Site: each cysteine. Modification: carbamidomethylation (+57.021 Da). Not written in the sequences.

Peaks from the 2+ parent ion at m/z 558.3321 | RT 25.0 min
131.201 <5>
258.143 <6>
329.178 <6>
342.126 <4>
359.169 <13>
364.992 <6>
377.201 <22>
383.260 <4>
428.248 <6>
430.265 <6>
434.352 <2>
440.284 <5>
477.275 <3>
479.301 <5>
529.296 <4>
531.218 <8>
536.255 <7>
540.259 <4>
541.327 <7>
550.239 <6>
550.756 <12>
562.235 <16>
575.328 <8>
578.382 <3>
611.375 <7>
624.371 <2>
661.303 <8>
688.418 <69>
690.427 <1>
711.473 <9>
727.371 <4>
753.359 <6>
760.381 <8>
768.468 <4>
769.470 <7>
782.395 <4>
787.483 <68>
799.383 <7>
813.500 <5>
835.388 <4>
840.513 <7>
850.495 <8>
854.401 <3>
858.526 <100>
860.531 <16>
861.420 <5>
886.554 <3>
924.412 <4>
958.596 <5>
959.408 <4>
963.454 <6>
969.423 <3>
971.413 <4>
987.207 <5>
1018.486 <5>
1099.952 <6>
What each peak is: 258.143 = b3, 329.178 = b4, 377.201 = y3, 383.260 = VAVI internal, 428.248 = b5, 479.301 = y9 2+, 541.327 = b6, 575.328 = y5, 688.418 = y6, 769.470 = y7-H2O, 787.483 = y7, 840.513 = y8-H2O, 850.495 = b9-H2O, 858.526 = y8
Candidate sequences:
1. TGVAVIVVETK	99%
Calculated mass: 1114.6598 Da
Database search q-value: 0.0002
Protein match: Ribokinase (PDIGIT_LOCUS2552, A0A9W4U5R7)
Location: 109-119

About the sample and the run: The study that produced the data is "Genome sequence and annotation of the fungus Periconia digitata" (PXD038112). The sample analysed here came from Periconia digitata. Conditions of this sample: strain: Y3 (CNCM I-4278); material: mycelium. Proteins were subjected to digestion with trypsin. MS/MS acquired on timsTOF Pro.